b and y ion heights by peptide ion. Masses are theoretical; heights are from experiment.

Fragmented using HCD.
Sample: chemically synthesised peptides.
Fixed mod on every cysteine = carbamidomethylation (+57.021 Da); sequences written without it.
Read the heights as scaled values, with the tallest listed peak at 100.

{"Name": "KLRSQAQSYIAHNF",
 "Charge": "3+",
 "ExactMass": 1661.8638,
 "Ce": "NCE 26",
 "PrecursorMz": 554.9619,
 "MZ": [166.086,280.129,342.711,406.741,417.188,450.257,488.225,531.788,588.330,601.309,613.378,623.849,684.415,692.378,749.400,764.373,767.892,812.474,851.405],
 "int": [51,48,28,77,30,43,31,36,23,47,11,43,12,100,15,38,53,13,71],
 "ann": ["y1","y2","b6^2","b7^2","y3","b8^2","y4","b9^2","b10^2","y5","b5","b11^2","b6","b12^2","b13^2","y6","y13^2","b7","y7"]}

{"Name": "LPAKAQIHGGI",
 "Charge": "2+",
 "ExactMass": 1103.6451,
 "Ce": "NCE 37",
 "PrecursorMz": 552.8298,
 "MZ": [132.102,211.144,246.145,282.181,383.204,412.243,430.261,487.283,496.288,609.372,624.346,695.383,722.456,823.478,894.516,991.568],
 "int": [18,32,9,10,75,13,9,12,100,20,13,58,8,45,57,14],
 "ann": ["y1","b2","y3","b3","y4","y8^2","b8^2","b10^2","y5","b6","y6","y7","b7","y8","y9","y10"]}

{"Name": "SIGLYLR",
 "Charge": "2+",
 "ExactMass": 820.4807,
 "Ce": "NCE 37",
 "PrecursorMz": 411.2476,
 "MZ": [175.119,201.123,258.145,288.203,451.266,564.350,621.372,734.456],
 "int": [36,12,6,6,15,8,100,1],
 "ann": ["y1","b2","b3","y2","y3","y4","y5","y6"]}

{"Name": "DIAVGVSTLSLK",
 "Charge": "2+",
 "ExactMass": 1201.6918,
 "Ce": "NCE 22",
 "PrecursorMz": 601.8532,
 "MZ": [147.113,229.118,260.197,300.155,347.229,399.224,452.279,456.245,460.313,487.798,555.314,561.361,642.346,648.393,743.393,747.461,804.483,856.477,903.551,974.588],
 "int": [3,42,2,78,6,36,4,10,1,16,9,4,2,22,1,11,100,1,30,37],
 "ann": ["y1","b2","y2","b3","y3","b4","y9^2","b5","y4","y10^2","b6","y5","b7","y6","b8","y7","y8","b9","y9","y10"]}

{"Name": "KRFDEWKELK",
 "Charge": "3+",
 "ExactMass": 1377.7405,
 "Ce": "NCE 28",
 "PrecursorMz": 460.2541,
 "MZ": [147.113,259.171,260.197,274.153,338.674,352.211,389.239,416.732,431.714,495.761,517.334,547.299,547.779,560.283,616.825,625.830,676.341,703.414,832.456,862.421,990.516],
 "int": [73,5,83,22,6,54,30,15,10,35,59,65,6,100,58,37,70,21,14,38,9],
 "ann": ["y1","y4^2","y2","b4^2","b5^2","y5^2","y3","y6^2","b6^2","b7^2","y4","b4","y8^2","b8^2","b9^2","y9^2","b5","y5","y6","b6","b7"]}

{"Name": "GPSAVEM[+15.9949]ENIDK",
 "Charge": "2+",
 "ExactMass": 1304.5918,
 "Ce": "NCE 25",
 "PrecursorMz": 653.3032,
 "MZ": [147.113,155.081,242.114,262.140,313.151,375.224,412.219,447.697,489.267,497.232,532.750,541.262,576.266,618.309,624.792,688.297,765.345,817.340,894.387,931.383,993.456,1044.467,1064.493,1151.525,1159.494],
 "int": [12,26,31,30,33,7,34,2,11,4,4,8,5,11,22,4,25,3,100,3,65,8,31,38,9],
 "ann": ["y1","b2","b3","y2","b4","y3","b5","y7^2","y4","y8^2","y9^2","b6","y10^2","y5","y11^2","b7","y6","b8","y7","b9","y8","b10","y9","y10","b11"]}

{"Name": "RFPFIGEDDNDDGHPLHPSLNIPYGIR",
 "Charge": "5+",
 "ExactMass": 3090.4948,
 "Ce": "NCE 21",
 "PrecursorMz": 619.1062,
 "MZ": [175.119,201.118,274.653,303.174,304.177,331.195,345.224,359.705,401.230,424.227,481.740,508.288,548.298,557.642,565.322,595.985,605.341,609.276,633.851,654.962,661.382,672.341,710.684,718.404,738.920,749.026,792.033,792.040,811.047,829.728,832.468,835.960,848.742,893.473,945.552,950.987,962.473,981.940,1008.008,1123.035,1129.636],
 "int": [1,7,2,13,6,5,2,7,1,2,1,3,88,1,9,1,20,3,1,1,23,4,11,9,7,38,28,28,100,4,1,1,6,1,1,1,1,1,1,1,1],
 "ann": ["y1","b3^2","b4^2","y5^2","b2","b5^2","y3","b6^2","b3","b7^2","b8^2","y4","b4","y15^3","y10^2","y16^3","y5","b16^3","y11^2","b17^3","b5","y18^3","y19^3","b6","y13^2","y20^3","b21^3","y21^3","y22^3","b22^3","y7","y15^2","y23^3","y16^2","y8","y17^2","b8","b17^2","y18^2","y20^2","y10"]}

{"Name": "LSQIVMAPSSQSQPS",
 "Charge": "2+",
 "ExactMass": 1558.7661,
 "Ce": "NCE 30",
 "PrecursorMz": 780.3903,
 "MZ": [106.050,201.123,203.103,329.182,442.266,541.334,672.375,743.412,817.369,888.406,1019.446,1357.678],
 "int": [2,1,100,20,11,8,8,13,35,17,1,2],
 "ann": ["y1","b2","y2","b3","b4","b5","b6","b7","y8","y9","y10","b13"]}

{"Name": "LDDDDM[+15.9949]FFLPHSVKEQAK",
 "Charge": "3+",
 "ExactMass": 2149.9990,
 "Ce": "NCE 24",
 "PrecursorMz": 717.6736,
 "MZ": [147.113,229.118,344.145,459.172,463.756,512.283,568.825,574.199,603.346,642.359,715.893,721.234,789.411,846.924,904.438,961.951,1019.465,1023.558],
 "int": [5,59,18,9,11,51,47,8,7,24,40,6,31,29,39,100,90,31],
 "ann": ["y1","b2","b3","b4","y8^2","y9^2","y10^2","b5","y5","y11^2","y12^2","b6","y13^2","y14^2","y15^2","y16^2","y17^2","y9"]}

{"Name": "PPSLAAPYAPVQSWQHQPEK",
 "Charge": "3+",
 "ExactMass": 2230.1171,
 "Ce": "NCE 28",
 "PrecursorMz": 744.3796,
 "MZ": [147.113,195.113,276.155,282.145,319.666,373.208,383.696,395.229,466.266,476.735,501.267,520.251,537.303,584.281,633.815,634.356,638.326,682.341,717.860,766.384,797.419,847.918,865.936,868.456,883.436,918.955,929.965,952.464,975.497,1019.013,1039.496,1043.013,1064.578,1067.539,1167.554,1192.636,1266.623,1279.668,1363.675],
 "int": [12,3,4,5,1,58,1,11,15,8,10,12,50,12,3,4,20,69,12,14,34,39,10,100,14,8,26,15,5,26,33,7,16,8,20,4,8,4,17],
 "ann": ["y1","b2","y2","b3","y5^2","y3","y6^2","b4","b5","y7^2","y4","y8^2","b6","y9^2","y10^2","b7","y5","y11^2","y12^2","y6","b8","y14^2","b16^2","b9","y15^2","y16^2","b17^2","y7","y17^2","y18^2","y8","b19^2","b11","y19^2","y9","b12","y10","b13","y11"]}

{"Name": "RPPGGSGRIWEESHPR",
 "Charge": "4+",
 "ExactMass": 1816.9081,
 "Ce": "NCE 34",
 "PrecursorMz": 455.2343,
 "MZ": [175.119,205.119,233.132,248.635,254.161,272.172,383.209,408.235,409.231,439.751,465.257,496.263,516.255,522.259,532.791,552.289,554.610,597.312,625.305,633.821,661.834,677.337,705.350,705.847,734.358,754.348,773.879,782.884],
 "int": [35,14,4,13,18,100,19,8,20,10,6,25,7,5,26,4,7,53,17,8,39,6,34,33,23,7,6,18],
 "ann": ["y1","y3^2","b5^2","y4^2","b2","y2","b8^2","b4","y3","b9^2","b5","y4","b14^3","y14^3","b10^2","b6","y15^3","b11^2","y5","y10^2","b12^2","y11^2","b13^2","y12^2","y13^2","y6","b14^2","y14^2"]}

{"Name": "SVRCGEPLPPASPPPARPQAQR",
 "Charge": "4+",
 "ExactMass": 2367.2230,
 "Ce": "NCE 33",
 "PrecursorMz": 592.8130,
 "MZ": [175.119,393.682,450.224,458.253,462.262,490.604,510.789,559.315,602.831,638.349,686.876,689.304,735.402,786.356,899.440],
 "int": [11,18,6,19,5,100,5,26,31,23,98,22,57,4,57],
 "ann": ["y1","b7^2","b8^2","y13^3","y8^2","y14^3","y9^2","y10^2","y11^2","y12^2","y13^2","b6","y14^2","b7","b8"]}